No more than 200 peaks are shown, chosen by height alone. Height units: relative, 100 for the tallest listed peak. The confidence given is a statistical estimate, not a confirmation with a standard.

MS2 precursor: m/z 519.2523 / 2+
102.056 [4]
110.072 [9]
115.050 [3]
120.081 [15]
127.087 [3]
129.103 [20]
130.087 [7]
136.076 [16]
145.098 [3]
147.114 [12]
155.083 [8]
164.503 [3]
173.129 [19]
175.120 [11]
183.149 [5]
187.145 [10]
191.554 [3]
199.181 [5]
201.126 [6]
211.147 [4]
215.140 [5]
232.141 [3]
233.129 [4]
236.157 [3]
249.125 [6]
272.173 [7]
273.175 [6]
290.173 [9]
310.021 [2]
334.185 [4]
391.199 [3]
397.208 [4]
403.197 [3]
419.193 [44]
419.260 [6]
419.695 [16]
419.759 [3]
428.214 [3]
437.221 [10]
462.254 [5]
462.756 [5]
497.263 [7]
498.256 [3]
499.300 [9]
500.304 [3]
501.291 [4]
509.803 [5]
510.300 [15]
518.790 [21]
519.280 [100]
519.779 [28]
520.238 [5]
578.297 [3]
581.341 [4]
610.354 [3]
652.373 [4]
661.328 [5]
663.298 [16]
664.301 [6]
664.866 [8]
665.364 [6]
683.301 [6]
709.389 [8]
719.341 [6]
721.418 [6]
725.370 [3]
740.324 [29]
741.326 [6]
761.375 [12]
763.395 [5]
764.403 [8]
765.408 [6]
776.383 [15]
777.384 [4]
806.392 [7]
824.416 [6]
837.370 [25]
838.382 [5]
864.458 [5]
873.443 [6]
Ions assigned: 175.120 (y1), 391.199 (y3), 683.301 (y5), 740.324 (y6), 837.370 (y7), 419.193 (y7^2+), 201.126 (b2), 173.129 (a2), 102.056 (immonium E), 136.076 (immonium Y), 419.695 (y7^2+ isotope), 741.326 (y6 isotope)
Best hit: SIPGYESER
Certainty: 0.98
Alternatives: none close
Mass error: +7.2 ppm
Backbone bonds with an ion: 5 of 8
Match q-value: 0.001
Neutral mass: 1036.490 Da

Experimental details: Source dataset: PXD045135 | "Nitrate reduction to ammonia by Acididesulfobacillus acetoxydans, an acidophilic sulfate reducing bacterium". The specimen is from Acididesulfobacillus acetoxydans. Conditions of this sample: strain: DSM 29876; material: cells; medium: anoxic basal medium with glycerol and yeast extract; time: mid-exponential phase; treatment: nitrate as electron acceptor (20 mM nitrate). Proteolytic enzyme: trypsin. Instrument: Orbitrap Exploris 480; fragmentation: HCD.